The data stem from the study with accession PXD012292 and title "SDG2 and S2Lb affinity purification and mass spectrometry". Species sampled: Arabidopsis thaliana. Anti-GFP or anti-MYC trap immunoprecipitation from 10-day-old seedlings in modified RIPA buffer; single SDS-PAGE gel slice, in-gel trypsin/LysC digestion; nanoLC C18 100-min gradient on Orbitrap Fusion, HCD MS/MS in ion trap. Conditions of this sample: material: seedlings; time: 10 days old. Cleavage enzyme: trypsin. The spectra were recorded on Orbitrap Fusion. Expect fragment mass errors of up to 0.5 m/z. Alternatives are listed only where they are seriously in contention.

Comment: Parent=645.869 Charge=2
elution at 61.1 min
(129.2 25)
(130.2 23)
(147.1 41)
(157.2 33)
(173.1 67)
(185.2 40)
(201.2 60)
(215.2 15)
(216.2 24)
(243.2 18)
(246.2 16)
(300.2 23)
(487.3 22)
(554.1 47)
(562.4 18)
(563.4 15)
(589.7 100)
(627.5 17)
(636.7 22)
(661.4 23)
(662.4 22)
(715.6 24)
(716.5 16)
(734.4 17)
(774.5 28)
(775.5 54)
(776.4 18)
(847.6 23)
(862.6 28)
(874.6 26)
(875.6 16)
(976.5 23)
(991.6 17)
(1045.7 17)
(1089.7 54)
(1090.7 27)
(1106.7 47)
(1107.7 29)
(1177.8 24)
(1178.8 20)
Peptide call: IADEFLDKLVK, 99%
PTMs: none; Molecular formula: C60H99N13O18; Explained intensity: 56%; Cleavages seen: 8 of 10; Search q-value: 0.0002; From protein: Aminoaldehyde dehydrogenase ALDH10A9, peroxisomal (ALDH10A9, Q9STS1); Protein positions: 306-316; Measured neutral mass: 1289.723 Da
Interpreted peaks: 147.1 y1, 246.2 y2, 487.3 y4, 715.6 y6, 862.6 y7, 991.6 y8, 1106.7 y9, 554.1 y9^2, 1177.8 y10, 589.7 y10^2, 185.2 b2, 300.2 b3, 1045.7 b9, 129.2 y1-H2O, 1089.7 y9-NH3, 157.2 a2, 661.4 a6, 1090.7 y9-NH3 iso1, 1107.7 y9 iso1, 1178.8 y10 iso1